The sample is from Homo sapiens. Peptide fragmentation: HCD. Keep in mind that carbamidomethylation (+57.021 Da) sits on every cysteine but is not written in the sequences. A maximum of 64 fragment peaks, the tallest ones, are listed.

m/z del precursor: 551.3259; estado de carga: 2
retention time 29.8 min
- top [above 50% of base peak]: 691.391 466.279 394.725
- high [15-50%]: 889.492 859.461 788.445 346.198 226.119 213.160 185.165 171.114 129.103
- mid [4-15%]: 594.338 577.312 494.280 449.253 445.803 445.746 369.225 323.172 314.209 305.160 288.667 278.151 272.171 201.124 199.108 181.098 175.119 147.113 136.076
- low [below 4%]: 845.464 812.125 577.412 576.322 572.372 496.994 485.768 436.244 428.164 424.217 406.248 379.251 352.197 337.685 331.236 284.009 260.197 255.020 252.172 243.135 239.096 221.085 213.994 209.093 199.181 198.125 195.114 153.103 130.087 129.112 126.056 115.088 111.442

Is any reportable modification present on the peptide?
No, none.

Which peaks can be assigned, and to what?
175.119,y1
272.171,y2
369.225,y3
466.279,y4
594.338,y5
691.391,y6
346.198,y6²⁺
788.445,y7
394.725,y7²⁺
889.492,y8
213.160,b2
314.209,b3
352.197,y3-NH3
449.253,y4-NH3
577.312,y5-NH3
337.685,y6-NH3²⁺
436.244,y8-H2O²⁺
185.165,a2
171.114,int TP-CO
181.098,int TP-H2O
195.114,int PP
198.125,int PQ-CO
199.108,int TP
201.124,int VT
226.119,int PQ
323.172,int PPQ
424.217,int TPPQ

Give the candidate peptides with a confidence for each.
LVTPPQPPPR, probability 0.99